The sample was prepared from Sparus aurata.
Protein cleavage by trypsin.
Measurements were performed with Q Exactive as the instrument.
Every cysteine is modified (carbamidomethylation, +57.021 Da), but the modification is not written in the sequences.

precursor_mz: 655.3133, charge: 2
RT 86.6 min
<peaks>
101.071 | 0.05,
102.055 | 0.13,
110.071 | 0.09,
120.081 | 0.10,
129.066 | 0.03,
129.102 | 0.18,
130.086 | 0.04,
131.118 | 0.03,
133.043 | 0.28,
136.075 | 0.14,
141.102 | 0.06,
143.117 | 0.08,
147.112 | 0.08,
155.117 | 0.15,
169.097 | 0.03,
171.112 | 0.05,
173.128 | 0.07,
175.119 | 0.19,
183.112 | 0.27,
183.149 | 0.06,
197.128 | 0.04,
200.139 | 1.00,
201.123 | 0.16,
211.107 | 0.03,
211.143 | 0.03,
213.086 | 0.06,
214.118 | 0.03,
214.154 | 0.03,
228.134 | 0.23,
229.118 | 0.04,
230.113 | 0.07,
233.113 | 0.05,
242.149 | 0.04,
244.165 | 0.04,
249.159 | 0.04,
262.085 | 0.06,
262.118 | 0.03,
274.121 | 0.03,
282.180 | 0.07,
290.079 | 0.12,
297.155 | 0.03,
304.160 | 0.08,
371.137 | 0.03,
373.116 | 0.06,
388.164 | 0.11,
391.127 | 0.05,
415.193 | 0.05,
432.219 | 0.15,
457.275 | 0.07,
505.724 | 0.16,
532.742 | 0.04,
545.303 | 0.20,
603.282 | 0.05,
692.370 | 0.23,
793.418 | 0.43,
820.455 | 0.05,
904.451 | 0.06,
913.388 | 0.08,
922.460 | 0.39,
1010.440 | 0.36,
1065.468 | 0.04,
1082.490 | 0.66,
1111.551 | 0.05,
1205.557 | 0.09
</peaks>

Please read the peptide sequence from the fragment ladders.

Precursor m/z = 655.3133, charge = 2+, neutral mass = 1308.612 Da.

y series, reading in from the C-terminus, initial value water plus a proton (19.018):
y1 175.119: +156.101 = R
y2 304.160: +129.041 = E
y3 432.219: +128.059 = Q
y4 545.303: +113.084 = L/I
y5 692.370: +147.067 = F
y6 793.418: +101.048 = T
y7 922.460: +129.042 = E
y8 1082.490: +160.030 = C(+57.02)
Delta mass, final y ion to intact peptide (MH+): 227.13 = a gap that could be A + R, or L/I + N, or Q + V

b ions read from the N-terminal end; the starting point is a proton (1.007):
b2 228.134: +227.127 = a gap that could be A + R, or L/I + N, or Q + V
b3 388.164: +160.030 = C(+57.02)

Result: <gap 227.127>CETFLQER, incomplete where a mass is shown. Each L may be isoleucine.

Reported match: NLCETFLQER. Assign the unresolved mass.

NL accounts for the 227.127 gap (calc. 227.127).
The peptide's calculated mass is 1308.613 Da.

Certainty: firm
What each peak is:
101.071,Q immonium
102.055,E immonium
120.081,F immonium
133.043,C(cam) immonium
175.119,y1
200.139,a2
211.107,b2-17
214.154,int. LQ-28
228.134,b2
242.149,int. LQ
262.085,int. CE-28
274.121,int. LC
290.079,int. CE
304.160,y2
371.137,b3-17
373.116,int. CET-18
388.164,b3
391.127,int. CET
415.193,y3-17
432.219,y3
532.742,y8-18(2+)
545.303,y4
692.370,y5
793.418,y6
904.451,y7-18
922.460,y7
1065.468,y8-17
1082.490,y8